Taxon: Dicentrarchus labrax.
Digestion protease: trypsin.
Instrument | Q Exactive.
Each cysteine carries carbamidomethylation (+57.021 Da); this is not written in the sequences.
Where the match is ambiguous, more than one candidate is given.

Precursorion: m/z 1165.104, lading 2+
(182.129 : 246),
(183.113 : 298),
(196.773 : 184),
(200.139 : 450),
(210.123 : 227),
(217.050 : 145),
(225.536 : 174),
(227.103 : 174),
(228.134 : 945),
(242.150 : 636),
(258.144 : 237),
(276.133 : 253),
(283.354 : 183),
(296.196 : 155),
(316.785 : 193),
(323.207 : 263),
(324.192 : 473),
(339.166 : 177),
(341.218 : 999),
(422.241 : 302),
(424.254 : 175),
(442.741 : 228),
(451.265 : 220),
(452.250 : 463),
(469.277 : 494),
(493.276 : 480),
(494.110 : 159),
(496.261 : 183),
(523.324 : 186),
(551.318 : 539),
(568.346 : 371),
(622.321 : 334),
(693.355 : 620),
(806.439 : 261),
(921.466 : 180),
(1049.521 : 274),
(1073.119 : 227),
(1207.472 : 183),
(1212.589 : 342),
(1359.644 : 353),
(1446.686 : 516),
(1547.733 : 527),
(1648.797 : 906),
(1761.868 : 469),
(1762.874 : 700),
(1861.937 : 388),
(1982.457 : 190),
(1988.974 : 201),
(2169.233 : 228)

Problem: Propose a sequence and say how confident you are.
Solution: QVLQVLTTSFYQDIAEAFQK, almost certain, 99%

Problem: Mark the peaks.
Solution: 422.241 is y3, 493.276 is y4, 622.321 is y5, 693.355 is y6, 806.439 is y7, 921.466 is y8, 1049.521 is y9, 1212.589 is y10, 1359.644 is y11, 1446.686 is y12, 1547.733 is y13, 1648.797 is y14, 1761.868 is y15, 1988.974 is y17, 228.134 is b2, 341.218 is b3, 469.277 is b4, 568.346 is b5, 258.144 is y2-NH3, 210.123 is b2-H2O, 323.207 is b3-H2O, 324.192 is b3-NH3, 451.265 is b4-H2O, 452.250 is b4-NH3, 551.318 is b5-NH3, 200.139 is a2, 242.150 is LQ internal, 276.133 is FQ internal, 1762.874 is y15 isotope

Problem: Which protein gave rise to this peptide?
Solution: Alpha-N-acetylglucosaminidase (naglu, A0A8C4HXA3), residues 575 to 594.

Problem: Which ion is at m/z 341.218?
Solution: m/z 341.218 represents b3, namely the first 3 residues (QVL), charge 1+.

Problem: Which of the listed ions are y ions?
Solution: y3, y4, y5, y6, y7, y8, y9, y10, y11, y12, y13, y14, y15 and y17.